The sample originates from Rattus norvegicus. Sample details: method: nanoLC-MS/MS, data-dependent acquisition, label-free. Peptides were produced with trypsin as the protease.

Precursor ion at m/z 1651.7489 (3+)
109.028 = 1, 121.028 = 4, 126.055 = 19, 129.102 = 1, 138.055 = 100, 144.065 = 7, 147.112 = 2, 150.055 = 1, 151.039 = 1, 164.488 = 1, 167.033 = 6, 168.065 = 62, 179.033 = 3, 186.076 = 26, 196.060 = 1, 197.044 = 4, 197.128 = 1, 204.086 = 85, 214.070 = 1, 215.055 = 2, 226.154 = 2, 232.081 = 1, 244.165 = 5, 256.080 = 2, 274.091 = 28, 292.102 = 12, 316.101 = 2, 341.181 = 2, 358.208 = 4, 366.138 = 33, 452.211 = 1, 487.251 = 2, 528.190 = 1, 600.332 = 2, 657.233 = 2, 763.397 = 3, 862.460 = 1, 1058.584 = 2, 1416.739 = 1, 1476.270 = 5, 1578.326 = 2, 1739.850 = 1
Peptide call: VVSVDISFRPVN(HexNAc4Hex5NeuAc2)ETFPVVYIENPK
How sure: 90%
Runners-up: none in contention
Mods: an N-glycan of composition HexNAc4Hex5NeuAc2 on N12; Calculated monoisotopic mass: 4952.2259 Da; Neutral mass: 4952.225 Da; Order not shown by the fragments: V1-F15, P16-V17
Fragment assignments: 147.112 y1, 244.165 y2, 358.208 y3, 487.251 y4, 600.332 y5, 763.397 y6, 862.460 y7, 1058.584 y9, 129.102 y1-18, 226.154 y2-18, 341.181 y3-17, 138.055 HexNAc fragment oxonium, 144.065 HexNAc fragment oxonium, 168.065 HexNAc-2H2O oxonium, 186.076 HexNAc-H2O oxonium, 204.086 HexNAc oxonium, 274.091 NeuAc-H2O oxonium, 292.102 NeuAc oxonium, 366.138 HexHexNAc oxonium, 528.190 Hex2HexNAc oxonium, 657.233 HexHexNAcNeuAc oxonium, 1476.270 Y1^2, 1739.850 Y4^2, 197.128 int PV